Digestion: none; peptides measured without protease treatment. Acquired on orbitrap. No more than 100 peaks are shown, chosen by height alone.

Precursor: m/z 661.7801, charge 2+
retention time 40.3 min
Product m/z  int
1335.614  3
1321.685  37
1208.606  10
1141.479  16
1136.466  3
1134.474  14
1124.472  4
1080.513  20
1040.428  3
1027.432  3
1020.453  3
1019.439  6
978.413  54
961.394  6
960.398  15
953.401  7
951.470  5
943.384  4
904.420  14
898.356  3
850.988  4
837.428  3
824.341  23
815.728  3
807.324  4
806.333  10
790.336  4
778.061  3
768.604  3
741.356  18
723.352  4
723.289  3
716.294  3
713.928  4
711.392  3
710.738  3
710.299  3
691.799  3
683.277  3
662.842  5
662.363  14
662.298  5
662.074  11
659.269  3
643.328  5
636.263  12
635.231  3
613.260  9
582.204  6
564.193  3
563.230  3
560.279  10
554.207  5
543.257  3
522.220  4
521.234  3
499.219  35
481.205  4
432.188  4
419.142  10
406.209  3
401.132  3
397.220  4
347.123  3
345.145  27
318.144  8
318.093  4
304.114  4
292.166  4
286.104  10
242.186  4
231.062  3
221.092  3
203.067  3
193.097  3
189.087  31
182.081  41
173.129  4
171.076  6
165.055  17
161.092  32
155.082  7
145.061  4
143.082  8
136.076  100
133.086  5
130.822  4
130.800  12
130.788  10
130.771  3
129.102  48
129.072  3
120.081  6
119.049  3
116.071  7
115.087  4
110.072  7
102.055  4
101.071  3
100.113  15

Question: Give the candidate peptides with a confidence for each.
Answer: TSDDYKNPGYY
Probability correct: 99%

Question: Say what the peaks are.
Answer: 182.081: y(1), 345.145: y(2), 499.219: y(4), 613.260: y(5), 741.356: y(6), 904.420: y(7), 1019.439: y(8), 1134.474: y(9), 189.087: b(2), 304.114: b(3), 419.142: b(4), 582.204: b(5), 710.299: b(6), 824.341: b(7), 978.413: b(9), 1141.479: b(10), 481.205: y(4)-H2O, 171.076: b(2)-H2O, 286.104: b(3)-H2O, 401.132: b(4)-H2O, 564.193: b(5)-H2O, 806.333: b(7)-H2O, 960.398: b(9)-H2O, 161.092: a(2), 554.207: a(5), 155.082: int. PG, 193.097: int. GY-CO, 203.067: int. SD, 221.092: int. GY, 231.062: int. DD, 292.166: int. YK, 318.093: int. SDD, 318.144: int. PGY, 397.220: int. KNPG, 406.209: int. YKN, 432.188: int. NPGY, 521.234: int. DYKN, 522.220: int. DDYK, 136.076: imm Y, 961.394: b(9)-H2O M+1

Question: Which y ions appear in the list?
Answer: y1, y2, y4, y5, y6, y7, y8 and y9.

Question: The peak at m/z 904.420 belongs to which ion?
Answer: m/z: 904.420 | Ion: y(7) | Description: the last 7 residues (YKNPGYY), charge 1+

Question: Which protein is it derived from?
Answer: Intelectin-1 (ITLN1, Q8WWA0), residues 130 to 140 (other genes whose proteins hold it: 1).

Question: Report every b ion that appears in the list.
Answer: b2, b3, b4, b5, b6, b7, b9 and b10.